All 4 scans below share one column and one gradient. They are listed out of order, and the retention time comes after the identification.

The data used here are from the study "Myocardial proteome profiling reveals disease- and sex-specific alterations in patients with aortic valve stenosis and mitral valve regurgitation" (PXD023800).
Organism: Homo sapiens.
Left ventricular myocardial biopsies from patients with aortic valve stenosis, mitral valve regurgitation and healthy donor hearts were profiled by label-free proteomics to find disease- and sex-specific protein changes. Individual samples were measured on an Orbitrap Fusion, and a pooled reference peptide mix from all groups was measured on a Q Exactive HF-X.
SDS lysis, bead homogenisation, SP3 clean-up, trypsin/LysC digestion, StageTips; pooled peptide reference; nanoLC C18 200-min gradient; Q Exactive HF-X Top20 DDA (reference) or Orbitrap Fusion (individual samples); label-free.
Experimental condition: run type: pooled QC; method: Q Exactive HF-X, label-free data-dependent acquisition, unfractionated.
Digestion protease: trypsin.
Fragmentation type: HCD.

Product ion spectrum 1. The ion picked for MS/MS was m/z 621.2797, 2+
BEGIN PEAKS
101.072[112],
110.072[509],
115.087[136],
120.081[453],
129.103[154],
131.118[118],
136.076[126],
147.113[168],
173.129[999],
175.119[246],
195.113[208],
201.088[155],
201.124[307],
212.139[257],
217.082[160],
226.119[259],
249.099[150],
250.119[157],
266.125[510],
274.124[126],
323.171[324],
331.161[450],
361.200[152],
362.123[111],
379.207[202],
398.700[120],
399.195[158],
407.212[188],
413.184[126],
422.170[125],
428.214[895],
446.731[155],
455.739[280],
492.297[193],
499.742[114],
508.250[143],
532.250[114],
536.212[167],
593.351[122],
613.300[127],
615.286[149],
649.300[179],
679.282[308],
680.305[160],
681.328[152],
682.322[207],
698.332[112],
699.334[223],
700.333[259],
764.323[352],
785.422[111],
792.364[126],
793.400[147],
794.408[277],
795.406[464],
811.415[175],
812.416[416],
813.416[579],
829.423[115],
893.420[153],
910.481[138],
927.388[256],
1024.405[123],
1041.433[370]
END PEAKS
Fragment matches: {"129.10": "y1-H2O", "136.08": "immonium Y", "147.11": "y1", "173.13": "a2", "201.12": "b2", "422.17": "y3", "536.21": "y4", "649.30": "y5", "764.32": "y6", "927.39": "y7", "1024.41": "y8-NH3", "1041.43": "y8"}
Proposed sequence: SLNYDLNC[+57.0215]DK
ID confidence: very strong, 99%
Eluted at 73.3 min

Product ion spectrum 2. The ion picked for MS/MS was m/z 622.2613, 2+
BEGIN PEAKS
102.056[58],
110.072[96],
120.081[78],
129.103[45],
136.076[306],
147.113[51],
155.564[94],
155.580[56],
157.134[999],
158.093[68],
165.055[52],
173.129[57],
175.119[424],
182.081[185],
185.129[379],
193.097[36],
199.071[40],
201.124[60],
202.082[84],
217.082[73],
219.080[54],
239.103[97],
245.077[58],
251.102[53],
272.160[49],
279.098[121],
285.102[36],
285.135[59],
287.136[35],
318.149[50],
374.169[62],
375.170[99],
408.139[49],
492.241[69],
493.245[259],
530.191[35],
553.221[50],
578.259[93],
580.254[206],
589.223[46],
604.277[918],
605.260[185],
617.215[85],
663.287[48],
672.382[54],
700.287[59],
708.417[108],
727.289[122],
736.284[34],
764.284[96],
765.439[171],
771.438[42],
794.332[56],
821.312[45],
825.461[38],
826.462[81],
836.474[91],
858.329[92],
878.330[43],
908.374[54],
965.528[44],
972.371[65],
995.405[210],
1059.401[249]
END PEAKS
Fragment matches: {"110.07": "immonium H", "120.08": "immonium F", "136.08": "immonium Y", "157.13": "a2", "182.08": "y1", "185.13": "b2", "239.10": "y2", "272.16": "b3", "580.25": "y5", "663.29": "y6-CH4SO", "727.29": "y6", "794.33": "y7-CH4SO", "858.33": "y7", "908.37": "y8-CH4SO", "972.37": "y8", "995.41": "y9-CH4SO", "1059.40": "y9"}
Proposed sequence: ALSNMM[+15.9949]HFGGY
ID confidence: strong, 85%
Eluted at 97.4 min

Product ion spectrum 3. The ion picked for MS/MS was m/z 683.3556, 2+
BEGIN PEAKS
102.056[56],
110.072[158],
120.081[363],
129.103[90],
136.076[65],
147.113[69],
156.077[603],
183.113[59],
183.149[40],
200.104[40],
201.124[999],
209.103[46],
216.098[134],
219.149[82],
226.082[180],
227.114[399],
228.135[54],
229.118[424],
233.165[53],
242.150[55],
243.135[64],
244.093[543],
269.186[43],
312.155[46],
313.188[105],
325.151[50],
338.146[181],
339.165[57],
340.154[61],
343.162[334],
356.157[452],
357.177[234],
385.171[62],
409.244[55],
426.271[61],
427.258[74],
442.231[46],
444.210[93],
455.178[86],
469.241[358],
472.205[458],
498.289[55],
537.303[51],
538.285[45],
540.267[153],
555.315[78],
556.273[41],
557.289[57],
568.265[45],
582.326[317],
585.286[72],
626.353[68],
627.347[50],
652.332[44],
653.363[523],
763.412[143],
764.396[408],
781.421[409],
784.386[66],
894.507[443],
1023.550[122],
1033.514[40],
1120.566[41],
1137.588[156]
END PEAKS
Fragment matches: {"102.06": "immonium E", "110.07": "immonium H", "156.08": "y1", "200.10": "int. QA", "201.12": "a2", "209.10": "y2-H2O", "216.10": "int. NE-CO", "226.08": "int. NE-H2O", "227.11": "y2", "228.14": "int. LN", "229.12": "b2", "242.15": "int. LQ", "243.14": "int. EL", "244.09": "int. NE", "313.19": "int. LQA", "325.15": "b3-H2O", "338.15": "y3-H2O", "339.17": "int. LNE-H2O", "343.16": "b3", "356.16": "y3", "357.18": "int. LNE", "426.27": "int. LQAL", "427.26": "int. ALIE", "442.23": "int. ELQA", "444.21": "a4", "455.18": "b4-NH3", "469.24": "y4", "472.21": "b4", "568.27": "b5-NH3", "582.33": "y5", "585.29": "b5", "653.36": "y6", "763.41": "y7-H2O", "764.40": "y7-NH3", "781.42": "y7", "784.39": "b7", "894.51": "y8", "1023.55": "y9", "1120.57": "y10-NH3", "1137.59": "y10"}
Proposed sequence: DLNELQALIEAH
ID confidence: very strong, 99%
Eluted at 192.9 min

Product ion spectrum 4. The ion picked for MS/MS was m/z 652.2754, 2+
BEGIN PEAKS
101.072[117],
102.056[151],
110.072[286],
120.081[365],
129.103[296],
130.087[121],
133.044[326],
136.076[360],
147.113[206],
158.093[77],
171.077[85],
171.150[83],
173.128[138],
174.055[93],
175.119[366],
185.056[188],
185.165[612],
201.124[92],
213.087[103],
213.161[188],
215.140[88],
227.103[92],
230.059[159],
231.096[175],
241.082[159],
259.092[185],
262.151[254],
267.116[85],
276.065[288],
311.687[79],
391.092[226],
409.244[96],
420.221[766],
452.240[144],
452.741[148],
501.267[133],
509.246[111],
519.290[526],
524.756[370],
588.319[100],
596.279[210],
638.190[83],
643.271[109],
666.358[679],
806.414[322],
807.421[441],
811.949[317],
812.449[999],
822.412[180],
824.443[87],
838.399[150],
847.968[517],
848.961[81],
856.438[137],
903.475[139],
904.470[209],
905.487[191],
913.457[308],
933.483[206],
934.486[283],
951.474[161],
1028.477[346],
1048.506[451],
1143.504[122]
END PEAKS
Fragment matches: {"120.08": "immonium F", "133.04": "a1", "158.09": "y1-NH3", "175.12": "y1", "262.15": "y2", "276.07": "b2", "391.09": "b3", "420.22": "y4", "519.29": "y5", "638.19": "b5", "643.27": "precursor-H2O++", "666.36": "y6", "856.44": "y7", "913.46": "y8", "1028.48": "y9", "1143.50": "y10"}
Proposed sequence: C[+57.0215]DDGW[+3.9949]FVGTSR
ID confidence: strong, 90%
Eluted at 109.3 min